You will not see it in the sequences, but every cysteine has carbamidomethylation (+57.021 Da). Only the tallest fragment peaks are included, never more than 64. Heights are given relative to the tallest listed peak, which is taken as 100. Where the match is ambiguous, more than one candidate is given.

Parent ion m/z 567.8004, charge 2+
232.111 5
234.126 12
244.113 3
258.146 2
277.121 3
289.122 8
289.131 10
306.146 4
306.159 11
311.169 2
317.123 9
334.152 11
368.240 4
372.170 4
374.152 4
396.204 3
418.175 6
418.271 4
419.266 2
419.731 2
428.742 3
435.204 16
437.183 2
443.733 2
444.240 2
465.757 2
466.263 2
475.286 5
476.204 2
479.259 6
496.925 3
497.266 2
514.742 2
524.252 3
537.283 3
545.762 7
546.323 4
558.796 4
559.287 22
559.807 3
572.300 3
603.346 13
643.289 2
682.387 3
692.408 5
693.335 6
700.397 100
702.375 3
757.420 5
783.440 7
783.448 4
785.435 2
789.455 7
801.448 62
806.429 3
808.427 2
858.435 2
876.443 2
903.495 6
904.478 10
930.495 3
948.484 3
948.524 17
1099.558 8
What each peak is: 418.27 is y4+, 475.29 is y5+, 546.32 is y6+, 603.35 is y7+, 700.40 is y8+, 801.45 is y9+, 948.52 is y10+, 334.15 is b2+, 435.20 is b3+, 682.39 is y8-H2O+, 783.44 is y9-H2O+, 930.50 is y10-H2O+, 465.76 is y10-H2O++, 306.16 is a2+, 558.80 is p-H2O++, 559.29 is p-NH3++, 466.26 is y10-H2O++ isotope
Match: WFTPGAGLTGK [0.99]
Elemental formula: C54H79N13O14 | Calculated monoisotopic mass: 1133.5869 Da | Explained intensity: 59% | Bonds covered: 7 of 10 | Organism: Caulobacter vibrioides

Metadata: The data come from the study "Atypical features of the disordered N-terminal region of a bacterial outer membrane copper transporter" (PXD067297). Sampled organism(s): Caulobacter vibrioides NA1000. Conditions of this sample: strain: NA1000; medium: PYE. The digesting enzyme was trypsin. The peptides were measured on timsTOF Pro.